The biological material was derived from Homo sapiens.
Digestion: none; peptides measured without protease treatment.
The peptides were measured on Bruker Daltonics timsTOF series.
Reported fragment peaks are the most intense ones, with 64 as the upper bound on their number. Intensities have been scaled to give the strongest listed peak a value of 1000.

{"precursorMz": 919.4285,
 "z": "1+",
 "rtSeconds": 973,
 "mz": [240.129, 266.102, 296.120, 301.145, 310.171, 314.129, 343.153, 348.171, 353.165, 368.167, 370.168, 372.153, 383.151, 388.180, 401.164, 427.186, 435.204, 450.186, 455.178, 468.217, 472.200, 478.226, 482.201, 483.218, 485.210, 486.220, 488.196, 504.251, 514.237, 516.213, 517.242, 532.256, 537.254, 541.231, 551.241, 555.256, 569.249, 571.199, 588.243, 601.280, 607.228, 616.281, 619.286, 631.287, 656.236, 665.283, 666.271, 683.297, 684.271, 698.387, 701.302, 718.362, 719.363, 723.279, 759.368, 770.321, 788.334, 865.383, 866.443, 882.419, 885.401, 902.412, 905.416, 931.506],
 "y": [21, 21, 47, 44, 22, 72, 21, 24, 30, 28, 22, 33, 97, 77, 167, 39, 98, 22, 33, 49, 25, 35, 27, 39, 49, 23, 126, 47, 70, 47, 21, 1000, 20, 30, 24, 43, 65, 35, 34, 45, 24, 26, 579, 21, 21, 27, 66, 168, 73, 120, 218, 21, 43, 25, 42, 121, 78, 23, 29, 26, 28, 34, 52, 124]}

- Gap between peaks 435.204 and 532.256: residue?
  Between the peaks lies a gap of 97.052, matching proline (P), for which the residue mass is 97.053.

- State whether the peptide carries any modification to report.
  Modifications to report: none.

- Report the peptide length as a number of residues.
  Its length is 9 residues.

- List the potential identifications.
  NSVSPSESL, 99%

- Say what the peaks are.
  internal PSE-H2O 296.120, b3 301.145, internal PSE 314.129, y3 348.171, b4-H2O 370.168, b4 388.180, internal SPSE 401.164, y4 435.204, y5 532.256, y6-H2O 601.280, y6 619.286, b7-H2O 683.297, b7-NH3 684.271, b7 701.302, b8-H2O 770.321, b8 788.334

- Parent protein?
  Transducin-like enhancer protein 3 (TLE3, Q04726), residues 200 to 208.